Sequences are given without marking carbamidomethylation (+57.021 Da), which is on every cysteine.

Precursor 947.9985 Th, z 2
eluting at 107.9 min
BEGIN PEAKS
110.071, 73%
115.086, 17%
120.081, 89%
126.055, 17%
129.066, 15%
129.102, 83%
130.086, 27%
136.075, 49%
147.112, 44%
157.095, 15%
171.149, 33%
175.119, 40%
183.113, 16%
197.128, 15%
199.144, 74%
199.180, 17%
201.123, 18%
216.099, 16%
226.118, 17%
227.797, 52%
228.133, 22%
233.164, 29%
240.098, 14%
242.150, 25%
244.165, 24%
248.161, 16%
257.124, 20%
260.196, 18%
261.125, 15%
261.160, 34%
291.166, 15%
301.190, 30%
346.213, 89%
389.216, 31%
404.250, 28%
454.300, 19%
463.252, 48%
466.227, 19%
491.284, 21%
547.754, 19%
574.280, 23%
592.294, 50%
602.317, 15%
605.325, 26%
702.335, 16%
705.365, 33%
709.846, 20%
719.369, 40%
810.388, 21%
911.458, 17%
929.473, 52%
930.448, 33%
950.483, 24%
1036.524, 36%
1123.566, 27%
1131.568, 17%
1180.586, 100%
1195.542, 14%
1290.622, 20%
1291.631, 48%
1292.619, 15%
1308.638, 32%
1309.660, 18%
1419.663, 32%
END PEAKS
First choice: VVFLQQGSSPFLESQTK
Reliability: high
Other possibilities: none close
Monoisotopic mass: 1893.9836 Da; Share of listed intensity explained: 55%; Cleavages seen: 10 of 16; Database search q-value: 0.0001; Source protein: Erythrocyte membrane protein band 4.1 like 3 (Epb41l3, A0A286YCT6); Position in protein: 51-67; Species: Mus musculus; Measured neutral mass: 1893.982 Da; Stretches of unproven order: L4-Q5, S9-L12, S14-Q15
Interpreted peaks:
147.112,y1+
248.161,y2+
463.252,y4+
592.294,y5+
1036.524,y9+
1123.566,y10+
1180.586,y11+
1308.638,y12+
199.144,b2+
346.213,b3+
129.102,y1-H2O+
130.086,y1-NH3+
574.280,y5-H2O+
1290.622,y12-H2O+
1291.631,y12-NH3+
1419.663,y13-NH3+
709.846,y13-H2O++
929.473,b9-NH3+
171.149,a2+
216.099,int. SQ
233.164,int. FL-CO
242.150,int. LQ
257.124,int. QQ
261.160,int. FL
389.216,int. FLQ
120.081,imm(F)

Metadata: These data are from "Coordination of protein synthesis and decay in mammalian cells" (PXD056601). In terms of species, the sample is from Mus musculus. Protease: trypsin. Run on Orbitrap Exploris 480, fragmented with HCD.